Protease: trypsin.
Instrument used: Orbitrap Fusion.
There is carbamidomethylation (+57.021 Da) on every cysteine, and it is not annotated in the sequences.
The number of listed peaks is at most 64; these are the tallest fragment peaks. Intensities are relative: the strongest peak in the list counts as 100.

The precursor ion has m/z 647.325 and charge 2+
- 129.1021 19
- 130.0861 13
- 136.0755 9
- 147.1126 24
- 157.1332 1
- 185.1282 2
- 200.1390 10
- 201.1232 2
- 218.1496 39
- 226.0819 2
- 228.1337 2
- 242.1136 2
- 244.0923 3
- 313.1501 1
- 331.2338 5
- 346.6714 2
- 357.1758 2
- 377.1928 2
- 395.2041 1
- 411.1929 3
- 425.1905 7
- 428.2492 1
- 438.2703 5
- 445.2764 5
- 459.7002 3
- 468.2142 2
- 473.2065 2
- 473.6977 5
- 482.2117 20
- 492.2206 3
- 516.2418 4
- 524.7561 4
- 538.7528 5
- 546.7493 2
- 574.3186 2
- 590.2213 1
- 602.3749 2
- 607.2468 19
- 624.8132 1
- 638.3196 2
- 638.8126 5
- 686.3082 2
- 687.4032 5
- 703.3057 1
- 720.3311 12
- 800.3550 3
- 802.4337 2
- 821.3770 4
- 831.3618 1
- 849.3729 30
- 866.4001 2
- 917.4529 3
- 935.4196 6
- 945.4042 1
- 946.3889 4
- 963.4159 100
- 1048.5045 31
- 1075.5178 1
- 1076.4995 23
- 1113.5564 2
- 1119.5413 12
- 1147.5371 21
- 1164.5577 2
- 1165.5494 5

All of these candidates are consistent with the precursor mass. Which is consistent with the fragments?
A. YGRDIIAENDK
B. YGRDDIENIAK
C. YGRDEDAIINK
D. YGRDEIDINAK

B (YGRDDIENIAK).

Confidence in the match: 99%
Assigned peaks:
963.4159,b8
218.1496,y2
1048.5045,a9
849.3729,b7
147.1126,y1
1076.4995,b9
1147.5371,b10
482.2117,b8²⁺
129.1021,y1-H2O
607.2468,b5
130.0861,y1-NH3
1119.5413,a10
720.3311,b6
200.1390,y2-H2O
136.0755,immonium Y
425.1905,b7²⁺
935.4196,a8
445.2764,y4
331.2338,y3
638.8126,p-NH3²⁺
473.6977,b8-NH3²⁺
538.7528,b9²⁺
687.4032,y6
946.3889,b8-NH3
821.3770,a7
244.0923,int EN
492.2206,b4
917.4529,y8
638.3196,p-H2O²⁺
228.1337,int NI
226.0819,int EN-H2O
201.1232,y2-NH3
802.4337,y7
377.1928,b3
357.1758,int IEN
574.3186,y5
1113.5564,y10-NH3
185.1282,int IA
473.2065,b8-H2O²⁺
157.1332,int IA-CO
590.2213,b5-NH3
703.3057,b6-NH3
945.4042,b8-H2O
428.2492,y4-NH3
831.3618,b7-H2O